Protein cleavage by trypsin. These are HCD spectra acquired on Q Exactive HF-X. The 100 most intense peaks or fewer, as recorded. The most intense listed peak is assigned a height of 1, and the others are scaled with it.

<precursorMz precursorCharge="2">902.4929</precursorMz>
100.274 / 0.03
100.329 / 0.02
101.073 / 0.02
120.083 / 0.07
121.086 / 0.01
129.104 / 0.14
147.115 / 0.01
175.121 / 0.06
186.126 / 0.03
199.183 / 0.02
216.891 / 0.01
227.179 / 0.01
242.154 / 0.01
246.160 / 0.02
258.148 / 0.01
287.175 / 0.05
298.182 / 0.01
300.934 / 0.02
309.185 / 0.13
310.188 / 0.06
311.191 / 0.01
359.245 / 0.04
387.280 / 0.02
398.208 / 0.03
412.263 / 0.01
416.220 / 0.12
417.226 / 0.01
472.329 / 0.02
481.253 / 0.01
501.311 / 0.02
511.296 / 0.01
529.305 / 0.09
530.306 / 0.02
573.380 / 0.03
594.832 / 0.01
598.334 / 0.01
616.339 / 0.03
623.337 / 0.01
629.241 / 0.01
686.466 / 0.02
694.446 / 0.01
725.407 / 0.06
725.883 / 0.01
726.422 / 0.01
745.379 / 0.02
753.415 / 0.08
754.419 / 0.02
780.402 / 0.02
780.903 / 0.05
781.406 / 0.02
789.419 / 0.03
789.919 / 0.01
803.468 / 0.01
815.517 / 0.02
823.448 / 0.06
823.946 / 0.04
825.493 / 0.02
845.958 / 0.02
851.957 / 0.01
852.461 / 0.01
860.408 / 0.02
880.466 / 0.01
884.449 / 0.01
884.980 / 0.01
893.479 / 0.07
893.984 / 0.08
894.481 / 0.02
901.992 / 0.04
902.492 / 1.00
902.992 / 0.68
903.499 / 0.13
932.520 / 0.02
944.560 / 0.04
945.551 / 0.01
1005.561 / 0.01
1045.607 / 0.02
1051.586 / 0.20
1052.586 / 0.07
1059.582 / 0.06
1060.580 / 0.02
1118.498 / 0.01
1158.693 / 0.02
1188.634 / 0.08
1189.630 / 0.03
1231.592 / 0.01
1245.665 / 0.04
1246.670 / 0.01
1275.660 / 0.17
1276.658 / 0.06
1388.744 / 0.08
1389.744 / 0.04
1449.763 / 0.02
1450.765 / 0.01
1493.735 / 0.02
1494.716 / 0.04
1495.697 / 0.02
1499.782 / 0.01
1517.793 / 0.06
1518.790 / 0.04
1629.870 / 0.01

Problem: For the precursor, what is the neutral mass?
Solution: (m/z − 1.00728) × 2 = 1802.971 Da.

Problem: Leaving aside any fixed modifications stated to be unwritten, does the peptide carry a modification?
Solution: No reportable modification.

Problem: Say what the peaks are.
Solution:
* 175.121 = y1 +R
* 387.280 = y3 +LV
* 694.446 = y6 +GHI
* 825.493 = y7 +M
* 1051.586 = y9 +PE
* 1188.634 = y10 +H
* 594.832 = y10^2
* 1245.665 = y11 +G
* 623.337 = y11^2
* 1449.763 = y13 +GF
* 789.419 = y14^2 +Q
* 845.958 = y15^2 +L
* 227.179 = b2 +LL
* 412.263 = b4 +QG
* 616.339 = b6 +FG
* 753.415 = b7 +H
* 1629.870 = b15
* 780.402 = y14-H2O^2
* 780.903 = y14-NH3^2
* 598.334 = b6-H2O
* 481.253 = b9-H2O^2
* 199.183 = a2
* 893.479 = precursor-H2O^2
* 101.073 = imm(Q)
* 120.083 = imm(F)
* 121.086 = imm(F) M+1
* 754.419 = b7 M+1
* 781.406 = y14-NH3^2 M+1
* 789.919 = y14^2 M+1
* 893.984 = precursor-H2O^2 M+1
* 894.481 = precursor-H2O^2 M+2
* 1052.586 = y9 M+1
* 1189.630 = y10 M+1
* 1246.670 = y11 M+1
* 1450.765 = y13 M+1

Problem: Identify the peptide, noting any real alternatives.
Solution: {"LLQGFGHPEMGHILVR": "90%"}

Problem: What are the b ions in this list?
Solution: b2, b4, b6, b7 and b15.